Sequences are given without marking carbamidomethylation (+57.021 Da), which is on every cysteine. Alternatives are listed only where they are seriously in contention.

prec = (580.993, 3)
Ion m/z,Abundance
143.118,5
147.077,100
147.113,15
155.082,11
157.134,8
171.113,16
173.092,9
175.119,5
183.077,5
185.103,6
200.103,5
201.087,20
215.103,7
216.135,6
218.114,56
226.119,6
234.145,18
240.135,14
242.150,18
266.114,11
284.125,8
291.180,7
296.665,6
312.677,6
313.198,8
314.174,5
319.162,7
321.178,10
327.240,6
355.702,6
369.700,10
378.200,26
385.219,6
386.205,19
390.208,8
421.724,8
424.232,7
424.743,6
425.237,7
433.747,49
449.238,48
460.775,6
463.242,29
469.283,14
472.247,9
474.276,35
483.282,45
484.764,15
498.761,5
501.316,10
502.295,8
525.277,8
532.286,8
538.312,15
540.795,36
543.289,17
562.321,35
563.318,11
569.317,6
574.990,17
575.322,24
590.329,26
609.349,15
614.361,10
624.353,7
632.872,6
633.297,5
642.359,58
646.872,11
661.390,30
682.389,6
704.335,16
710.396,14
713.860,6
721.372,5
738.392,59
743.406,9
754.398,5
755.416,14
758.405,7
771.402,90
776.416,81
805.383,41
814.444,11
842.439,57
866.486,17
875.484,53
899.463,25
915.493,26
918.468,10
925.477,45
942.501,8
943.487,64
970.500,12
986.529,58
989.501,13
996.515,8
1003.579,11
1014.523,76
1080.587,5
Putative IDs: {"[Formyl]-RKPQAEKVDVIAGSSK": "weak", "RK[Formyl]PQAEKVDVIAGSSK": "weak"}
Assignments for the leading candidate: 147.113 is y1 | 234.145 is y2 | 321.178 is y3 | 378.200 is y4 | 449.238 is y5 | 562.321 is y6 | 661.390 is y7 | 776.416 is y8 | 875.484 is y9 | 1003.579 is y10 | 502.295 is y10^2+ | 185.103 is b1 | 313.198 is b2 | 538.312 is b4 | 609.349 is b5 | 738.392 is b6 | 369.700 is b6^2+ | 866.486 is b7 | 433.747 is b7^2+ | 483.282 is b8^2+ | 1080.587 is b9 | 540.795 is b9^2+ | 590.329 is b10^2+ | 646.872 is b11^2+ | 682.389 is b12^2+ | 216.135 is y2-H2O | 758.405 is y8-H2O | 296.665 is b5-NH3^2+ | 721.372 is b6-NH3 | 424.743 is b7-H2O^2+ | 425.237 is b7-NH3^2+ | 474.276 is b8-H2O^2+ | 532.286 is b9-NH3^2+ | 710.396 is a6 | 574.990 is prec-H2O^3+ | 575.322 is prec-NH3^3+ | 242.150 is IAG internal | 314.174 is VDV internal

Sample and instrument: Sample origin: Homo sapiens. Conditions of this sample: strain: HEK293T; material: Myc-BRD4 immunoprecipitate gel band; genotype: overexpression of Myc-BRD4. Protein digestion was performed with trypsin. For these measurements the instrument was Orbitrap Fusion Lumos and fragmentation was done by HCD.